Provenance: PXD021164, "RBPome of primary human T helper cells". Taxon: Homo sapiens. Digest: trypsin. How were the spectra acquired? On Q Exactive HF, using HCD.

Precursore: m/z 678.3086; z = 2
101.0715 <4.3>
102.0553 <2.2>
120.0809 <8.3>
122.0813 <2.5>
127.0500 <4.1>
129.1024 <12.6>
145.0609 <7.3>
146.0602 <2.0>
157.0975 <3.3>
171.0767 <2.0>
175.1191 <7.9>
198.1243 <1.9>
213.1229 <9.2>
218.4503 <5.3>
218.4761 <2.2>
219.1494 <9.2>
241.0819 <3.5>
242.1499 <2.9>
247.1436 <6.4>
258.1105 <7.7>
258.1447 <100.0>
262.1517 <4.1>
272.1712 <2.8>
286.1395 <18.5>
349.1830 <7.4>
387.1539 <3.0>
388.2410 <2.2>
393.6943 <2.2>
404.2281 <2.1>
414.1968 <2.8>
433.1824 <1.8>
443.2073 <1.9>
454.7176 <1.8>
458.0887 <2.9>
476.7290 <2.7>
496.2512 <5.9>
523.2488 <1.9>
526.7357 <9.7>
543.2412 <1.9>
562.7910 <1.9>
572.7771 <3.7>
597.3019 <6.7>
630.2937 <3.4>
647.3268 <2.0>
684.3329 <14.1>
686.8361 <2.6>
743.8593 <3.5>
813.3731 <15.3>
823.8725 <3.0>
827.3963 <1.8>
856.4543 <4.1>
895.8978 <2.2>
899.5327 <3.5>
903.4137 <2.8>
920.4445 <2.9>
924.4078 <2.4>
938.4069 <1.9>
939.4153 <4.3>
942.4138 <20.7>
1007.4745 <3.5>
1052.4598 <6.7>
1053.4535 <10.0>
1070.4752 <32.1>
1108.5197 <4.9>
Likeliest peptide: (cam)-DIQEESTFSSR (confidence 50%) / D(cam)IQEESTFSSR (confidence 20%)
Positional isomers that this scan does not fully resolve.
Precursor neutral mass: 1354.603 Da
Ion assignments (best match): 175.12 is y1; 262.15 is y2; 349.18 is y3; 496.25 is y4; 597.30 is y5; 684.33 is y6; 813.37 is y7; 942.41 is y8; 1070.48 is y9; 286.14 is b2; 414.20 is b3; 543.24 is b4; 924.41 is y8-H2O; 1052.46 is y9-H2O; 1053.45 is y9-NH3; 526.74 is y9-H2O(2+); 145.06 is a1; 258.14 is a2; 242.15 is internal IQ; 258.11 is internal QE; 387.15 is internal QEE; 101.07 is imm Q; 102.06 is imm E; 120.08 is imm F